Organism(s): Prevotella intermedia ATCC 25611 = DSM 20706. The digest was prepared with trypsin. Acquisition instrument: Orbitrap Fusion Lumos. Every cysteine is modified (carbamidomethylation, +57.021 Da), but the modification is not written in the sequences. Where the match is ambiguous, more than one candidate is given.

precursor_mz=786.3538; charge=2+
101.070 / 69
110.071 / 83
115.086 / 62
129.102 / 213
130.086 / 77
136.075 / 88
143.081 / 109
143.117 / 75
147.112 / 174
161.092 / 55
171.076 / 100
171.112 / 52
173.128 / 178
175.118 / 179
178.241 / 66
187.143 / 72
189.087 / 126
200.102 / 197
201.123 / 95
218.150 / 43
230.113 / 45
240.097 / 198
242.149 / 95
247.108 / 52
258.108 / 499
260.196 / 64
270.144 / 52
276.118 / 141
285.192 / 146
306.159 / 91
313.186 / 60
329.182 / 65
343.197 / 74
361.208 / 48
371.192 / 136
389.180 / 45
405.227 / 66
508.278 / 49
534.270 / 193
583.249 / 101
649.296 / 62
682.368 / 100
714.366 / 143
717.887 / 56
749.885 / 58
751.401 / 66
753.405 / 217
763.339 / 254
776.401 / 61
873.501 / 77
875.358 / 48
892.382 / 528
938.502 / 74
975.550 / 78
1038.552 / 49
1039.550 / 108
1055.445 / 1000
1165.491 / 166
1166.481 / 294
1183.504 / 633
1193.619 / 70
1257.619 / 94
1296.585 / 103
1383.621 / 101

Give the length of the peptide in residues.
Number of residues: 13.

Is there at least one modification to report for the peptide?
No.

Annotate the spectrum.
y(1) +R	175.118
y(2) +M	306.159
y(3) +V	405.227
y(4) +E	534.270
y(5) +D	649.296
y(6) +N	763.339
y(7) +E	892.382
y(8) +Y	1055.445
y(9) +Q	1183.504
y(10) +I	1296.585
y(11) +S	1383.621
b(2) +TS	189.087
b(3) +S	276.118
y(7)-NH3	875.358
y(9)-H2O	1165.491
y(9)-NH3	1166.481
y(9)-H2O++	583.249
b(2)-H2O	171.076
b(3)-H2O	258.108
b(4)-H2O	371.192
a(2)	161.092
internal SI-CO	173.128
internal SI	201.123
internal IQ	242.149
internal SIQ	329.182
Imm-Q	101.070
Imm-Y	136.075

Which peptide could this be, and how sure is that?
TSSIQYENDEVMR, probability 99%

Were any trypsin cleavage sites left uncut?
No.